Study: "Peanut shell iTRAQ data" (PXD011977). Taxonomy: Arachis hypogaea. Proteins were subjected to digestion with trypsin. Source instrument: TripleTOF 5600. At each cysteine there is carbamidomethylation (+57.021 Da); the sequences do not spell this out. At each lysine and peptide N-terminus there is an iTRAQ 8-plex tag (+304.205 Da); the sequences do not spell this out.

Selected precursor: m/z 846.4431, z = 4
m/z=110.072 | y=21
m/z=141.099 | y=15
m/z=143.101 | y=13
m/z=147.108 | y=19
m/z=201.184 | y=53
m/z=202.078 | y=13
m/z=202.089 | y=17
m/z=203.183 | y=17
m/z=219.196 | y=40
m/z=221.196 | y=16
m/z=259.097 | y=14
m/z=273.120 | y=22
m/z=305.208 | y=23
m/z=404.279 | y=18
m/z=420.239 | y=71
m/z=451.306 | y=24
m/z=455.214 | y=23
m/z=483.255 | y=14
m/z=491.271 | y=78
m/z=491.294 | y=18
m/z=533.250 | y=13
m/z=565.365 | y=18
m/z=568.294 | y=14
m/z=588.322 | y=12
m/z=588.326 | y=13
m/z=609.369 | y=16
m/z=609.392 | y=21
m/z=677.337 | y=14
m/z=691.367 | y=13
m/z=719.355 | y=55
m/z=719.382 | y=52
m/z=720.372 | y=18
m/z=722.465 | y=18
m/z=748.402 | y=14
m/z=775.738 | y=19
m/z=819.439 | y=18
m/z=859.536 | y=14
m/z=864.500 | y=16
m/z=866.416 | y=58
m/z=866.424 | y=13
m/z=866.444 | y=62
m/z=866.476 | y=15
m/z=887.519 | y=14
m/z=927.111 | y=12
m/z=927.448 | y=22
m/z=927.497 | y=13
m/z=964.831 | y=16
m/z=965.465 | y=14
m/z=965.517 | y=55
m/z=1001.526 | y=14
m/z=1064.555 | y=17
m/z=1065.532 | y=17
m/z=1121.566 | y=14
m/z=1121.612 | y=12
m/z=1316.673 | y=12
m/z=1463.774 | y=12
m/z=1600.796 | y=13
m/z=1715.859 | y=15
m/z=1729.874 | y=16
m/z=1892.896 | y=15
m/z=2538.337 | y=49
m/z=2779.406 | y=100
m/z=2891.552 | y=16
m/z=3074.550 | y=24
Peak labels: 2779.406 b_19, 491.271 b_2, 420.239 b_1, 866.444 b_5, 719.355 y_7, 965.517 b_6, 719.382 b_4, 455.214 PELD internal, 273.120 y_3-H2O, 110.072 Imm-H, 775.738 b_15^3, 1064.555 b_7, 964.831 b_20^3, 1729.874 b_13, 1892.896 b_14, 568.294 PELDI internal, 691.367 a_4, 588.326 b_3, 1600.796 b_12, 1463.774 b_11, 1121.612 b_8, 1316.673 b_10-H2O
Top hit: DAPMFVVGVNEHEYKPELDIISNAS
Reliability: 0.99
Modifications: only the fixed ones
Formula: C137[13C]14H236N36[15N]2O47S
Matched intensity: 47%
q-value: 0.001
Peptide ends: one end was not made by the enzyme
Stretches of unproven order: V9-E11, P16-L18, I21-S25